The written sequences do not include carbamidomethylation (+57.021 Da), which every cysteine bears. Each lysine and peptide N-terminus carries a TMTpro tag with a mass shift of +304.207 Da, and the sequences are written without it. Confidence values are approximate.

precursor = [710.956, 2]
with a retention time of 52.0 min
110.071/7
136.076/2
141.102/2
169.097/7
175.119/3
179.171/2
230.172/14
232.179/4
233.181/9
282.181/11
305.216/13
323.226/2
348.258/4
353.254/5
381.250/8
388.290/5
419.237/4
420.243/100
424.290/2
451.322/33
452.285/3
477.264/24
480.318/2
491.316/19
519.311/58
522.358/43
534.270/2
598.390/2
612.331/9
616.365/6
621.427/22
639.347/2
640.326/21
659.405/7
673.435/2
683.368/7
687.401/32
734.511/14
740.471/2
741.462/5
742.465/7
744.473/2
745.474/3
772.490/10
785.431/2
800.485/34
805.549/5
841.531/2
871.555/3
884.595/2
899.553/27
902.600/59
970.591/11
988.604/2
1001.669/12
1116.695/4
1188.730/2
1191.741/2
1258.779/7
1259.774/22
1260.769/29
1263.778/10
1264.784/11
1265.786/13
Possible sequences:
1. DVPALVAK, 99%
PTMs: only the fixed ones | Monoisotopic mass: 1419.8946 Da | Matched intensity: 68% | Backbone bonds with an ion: 7 of 7 | From protein: Pentatricopeptide repeat-containing protein 2, mitochondrial (PTCD2, Q8WV60) | Residues: 324-331 | Species: Homo sapiens | Measured neutral mass: 1419.897 Da | Stretches of unproven order: none
Peak identities:
| m/z | ion |
|---|---|
| 420.243 | b(1) |
| 902.600 | y(6) |
| 519.311 | b(2) |
| 522.358 | y(2) |
| 800.485 | b(5) |
| 451.322 | y(1) |
| 687.401 | b(4) |
| 899.553 | b(6) |
| 621.427 | y(3) |
| 491.316 | a(2) |
| 734.511 | y(4) |
| 305.216 | intact tag |
| 1001.669 | y(7) |
| 282.181 | int(PAL) |
| 970.591 | b(7) |
| 772.490 | a(5) |
| 381.250 | int(VPAL) |
| 169.097 | int(PA) |
| 659.405 | a(4) |
| 616.365 | b(3) |
| 805.549 | y(5) |
| 871.555 | a(6) |
| 452.285 | int(PALVA) |
| 141.102 | int(PA-28) |

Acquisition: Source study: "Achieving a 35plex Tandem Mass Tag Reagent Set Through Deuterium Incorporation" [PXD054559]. Organism of origin: Homo sapiens. Sample details: material: cells. Enzyme used for proteolysis: trypsin. The method of fragmentation was HCD.